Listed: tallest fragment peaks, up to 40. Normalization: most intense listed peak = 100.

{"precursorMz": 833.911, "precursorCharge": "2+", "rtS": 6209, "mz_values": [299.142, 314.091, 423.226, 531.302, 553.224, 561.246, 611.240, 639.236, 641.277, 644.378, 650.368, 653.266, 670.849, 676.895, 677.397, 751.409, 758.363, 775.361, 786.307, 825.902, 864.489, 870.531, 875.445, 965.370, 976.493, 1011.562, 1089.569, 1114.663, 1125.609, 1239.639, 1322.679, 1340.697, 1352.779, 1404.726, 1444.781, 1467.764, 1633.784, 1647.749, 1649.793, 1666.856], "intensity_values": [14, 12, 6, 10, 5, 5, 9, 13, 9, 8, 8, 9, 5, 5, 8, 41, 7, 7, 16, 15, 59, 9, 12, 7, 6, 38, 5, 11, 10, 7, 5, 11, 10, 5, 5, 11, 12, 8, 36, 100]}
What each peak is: 864.489 (y7) | 751.409 (y6) | 1011.562 (y8) | 786.307 (b6-NH3) | 299.142 (a2) | 639.236 (b5-NH3) | 1340.697 (y11) | 1125.609 (y9) | 650.368 (y5) | 1239.639 (y10) | 670.849 (y11 2+) | 1322.679 (y11-H2O)
Rank 1: YYTNNFITNLTFR (almost certain)
Formula: C78H111N19O22
Theoretical neutral mass: 1665.8151 Da
Bonds covered: 7 of 12
Measured neutral mass: 1665.807 Da
Residues the ladder does not order: N9-R13

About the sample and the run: Material from Homo sapiens was analysed. Sample conditions: material: esophageal biopsy. The digest was prepared with trypsin. Acquired on timsTOF Pro 2.